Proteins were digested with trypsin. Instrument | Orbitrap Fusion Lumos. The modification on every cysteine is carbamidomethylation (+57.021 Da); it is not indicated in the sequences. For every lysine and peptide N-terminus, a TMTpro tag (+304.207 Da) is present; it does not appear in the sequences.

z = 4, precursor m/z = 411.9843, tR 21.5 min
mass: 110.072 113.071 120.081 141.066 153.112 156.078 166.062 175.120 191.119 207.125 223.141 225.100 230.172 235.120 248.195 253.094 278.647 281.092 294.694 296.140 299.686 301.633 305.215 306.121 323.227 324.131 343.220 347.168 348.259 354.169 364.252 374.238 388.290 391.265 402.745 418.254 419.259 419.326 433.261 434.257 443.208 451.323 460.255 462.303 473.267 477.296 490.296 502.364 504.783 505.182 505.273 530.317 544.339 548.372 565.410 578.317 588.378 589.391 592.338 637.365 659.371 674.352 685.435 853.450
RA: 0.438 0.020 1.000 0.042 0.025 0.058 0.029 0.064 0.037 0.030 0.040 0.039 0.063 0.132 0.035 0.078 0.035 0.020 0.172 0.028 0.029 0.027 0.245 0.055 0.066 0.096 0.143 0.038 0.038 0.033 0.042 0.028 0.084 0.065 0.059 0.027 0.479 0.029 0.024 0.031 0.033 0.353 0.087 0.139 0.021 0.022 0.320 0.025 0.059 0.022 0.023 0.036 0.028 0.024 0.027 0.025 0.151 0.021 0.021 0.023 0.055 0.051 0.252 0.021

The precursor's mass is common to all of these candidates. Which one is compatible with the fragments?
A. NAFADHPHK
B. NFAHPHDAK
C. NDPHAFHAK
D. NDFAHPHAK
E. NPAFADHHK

A; NAFADHPHK.

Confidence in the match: 99%
Ion assignments: y1 (451.323), y2 (588.378), y2²⁺ (294.694), y3 (685.435), y3²⁺ (343.220), y6²⁺ (504.783), y7²⁺ (578.317), b1 (419.259), b2 (490.296), b3 (637.365), y5-H2O²⁺ (460.255), b2-NH3 (473.267), a1 (391.265), a2 (462.303), HP-CO internal (207.125), DH-CO internal (225.100), HP internal (235.120), DH internal (253.094), ADH internal (324.131), H immonium (110.072), F immonium (120.081), intact tag (305.215)